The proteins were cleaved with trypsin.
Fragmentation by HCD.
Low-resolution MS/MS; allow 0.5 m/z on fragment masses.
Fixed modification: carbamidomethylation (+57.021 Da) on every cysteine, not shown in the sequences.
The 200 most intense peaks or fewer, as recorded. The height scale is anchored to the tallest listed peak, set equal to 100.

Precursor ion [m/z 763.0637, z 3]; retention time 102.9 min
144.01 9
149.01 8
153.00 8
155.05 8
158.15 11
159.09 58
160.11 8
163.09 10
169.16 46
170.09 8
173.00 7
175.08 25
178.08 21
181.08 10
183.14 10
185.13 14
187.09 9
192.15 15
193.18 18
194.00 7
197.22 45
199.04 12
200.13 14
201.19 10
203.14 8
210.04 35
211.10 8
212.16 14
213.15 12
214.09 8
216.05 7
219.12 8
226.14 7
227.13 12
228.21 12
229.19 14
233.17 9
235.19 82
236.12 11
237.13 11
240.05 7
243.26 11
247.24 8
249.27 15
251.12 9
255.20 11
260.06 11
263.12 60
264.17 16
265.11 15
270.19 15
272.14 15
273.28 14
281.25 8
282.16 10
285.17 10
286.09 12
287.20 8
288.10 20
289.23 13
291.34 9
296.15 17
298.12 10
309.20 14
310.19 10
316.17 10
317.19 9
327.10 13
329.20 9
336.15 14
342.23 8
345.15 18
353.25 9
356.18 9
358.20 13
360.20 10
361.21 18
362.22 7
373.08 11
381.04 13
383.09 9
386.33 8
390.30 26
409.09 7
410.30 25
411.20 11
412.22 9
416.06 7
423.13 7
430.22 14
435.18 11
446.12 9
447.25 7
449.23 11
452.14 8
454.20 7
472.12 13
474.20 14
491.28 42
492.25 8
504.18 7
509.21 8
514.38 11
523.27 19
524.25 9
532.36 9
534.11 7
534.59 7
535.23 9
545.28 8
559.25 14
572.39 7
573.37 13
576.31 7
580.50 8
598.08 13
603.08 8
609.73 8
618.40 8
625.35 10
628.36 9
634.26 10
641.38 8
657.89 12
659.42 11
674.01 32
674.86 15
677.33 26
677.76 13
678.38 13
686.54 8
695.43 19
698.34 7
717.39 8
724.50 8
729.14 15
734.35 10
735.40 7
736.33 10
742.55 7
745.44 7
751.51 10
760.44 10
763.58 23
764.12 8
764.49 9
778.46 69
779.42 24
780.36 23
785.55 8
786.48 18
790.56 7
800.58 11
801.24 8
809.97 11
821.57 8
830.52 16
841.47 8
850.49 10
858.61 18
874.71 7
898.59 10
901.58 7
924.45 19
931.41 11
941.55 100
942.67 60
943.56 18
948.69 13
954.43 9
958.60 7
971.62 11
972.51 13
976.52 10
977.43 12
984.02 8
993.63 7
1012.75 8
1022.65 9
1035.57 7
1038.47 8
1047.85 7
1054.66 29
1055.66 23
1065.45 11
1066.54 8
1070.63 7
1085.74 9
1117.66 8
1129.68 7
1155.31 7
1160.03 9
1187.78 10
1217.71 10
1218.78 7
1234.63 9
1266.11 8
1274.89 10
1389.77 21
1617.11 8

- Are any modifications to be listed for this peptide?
  Nope.

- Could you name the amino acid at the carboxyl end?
  Arginine, symbol R.

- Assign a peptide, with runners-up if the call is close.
  - YVLPVVNIDGYIYTWTTNR [secure]

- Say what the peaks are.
  m/z 941.55: y(7)
m/z 235.19: a(2)
m/z 778.46: y(6)
m/z 942.67: y(7) isotope
m/z 263.12: b(2)
m/z 159.09: immonium W
m/z 491.28: y(4)
m/z 674.01: b(12)^2
m/z 1054.66: y(8)
m/z 677.33: y(5)
m/z 390.30: y(3)
m/z 175.08: y(1)
m/z 779.42: y(6) isotope
m/z 1055.66: y(8) isotope
m/z 1389.77: y(11)
m/z 695.43: y(11)^2
m/z 858.61: y(14)^2
m/z 1217.71: y(9)
m/z 898.59: b(8)
m/z 785.55: b(7)
m/z 492.25: y(4) isotope
m/z 1070.63: b(10)
m/z 572.39: b(5)
m/z 1218.78: y(9) isotope

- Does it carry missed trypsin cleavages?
  Count: 0.

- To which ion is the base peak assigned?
  You are looking at y(7) at m/z 941.55, which corresponds to the last 7 residues (YTWTTNR), charge 1+.